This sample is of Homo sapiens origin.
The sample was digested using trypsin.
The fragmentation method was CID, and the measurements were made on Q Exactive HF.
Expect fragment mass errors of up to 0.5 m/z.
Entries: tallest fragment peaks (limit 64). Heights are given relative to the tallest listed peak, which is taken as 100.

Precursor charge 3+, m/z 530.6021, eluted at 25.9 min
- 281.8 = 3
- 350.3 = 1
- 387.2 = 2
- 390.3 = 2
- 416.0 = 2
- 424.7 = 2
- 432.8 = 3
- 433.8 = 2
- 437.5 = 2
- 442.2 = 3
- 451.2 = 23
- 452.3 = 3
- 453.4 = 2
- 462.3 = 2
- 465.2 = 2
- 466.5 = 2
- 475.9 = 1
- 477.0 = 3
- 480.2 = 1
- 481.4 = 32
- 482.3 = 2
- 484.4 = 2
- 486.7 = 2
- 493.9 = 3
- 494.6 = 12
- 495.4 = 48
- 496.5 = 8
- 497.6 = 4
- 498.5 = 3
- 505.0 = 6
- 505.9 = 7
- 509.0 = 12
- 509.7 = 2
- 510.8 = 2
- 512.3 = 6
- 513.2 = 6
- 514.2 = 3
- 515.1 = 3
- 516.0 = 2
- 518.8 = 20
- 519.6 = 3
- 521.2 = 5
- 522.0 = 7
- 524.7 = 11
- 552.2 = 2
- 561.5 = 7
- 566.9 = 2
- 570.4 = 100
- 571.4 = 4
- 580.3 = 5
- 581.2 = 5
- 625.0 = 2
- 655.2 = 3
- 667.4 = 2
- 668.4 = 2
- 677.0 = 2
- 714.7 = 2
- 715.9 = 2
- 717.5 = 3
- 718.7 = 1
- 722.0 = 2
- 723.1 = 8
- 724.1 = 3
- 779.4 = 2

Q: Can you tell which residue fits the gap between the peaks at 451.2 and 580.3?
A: The peaks are 129.1 apart, matching glutamate (E) with residue mass 129.0.

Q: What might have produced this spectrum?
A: VHSPC(cam)PTSGSEK(tmtpro)
Assignment confidence: strong
Next best: none

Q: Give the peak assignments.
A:
- b_11(2+), 570.4
- y_1, 451.2
- precursor-H2O(3+), 524.7
- y_2, 580.3
- y_1 isotope, 452.3

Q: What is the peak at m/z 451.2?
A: At m/z 451.2 the ion is y_1, which denotes the last residue (K), charge 1+.

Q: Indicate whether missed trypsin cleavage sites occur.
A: No missed cleavages.

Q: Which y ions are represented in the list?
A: y1 and y2.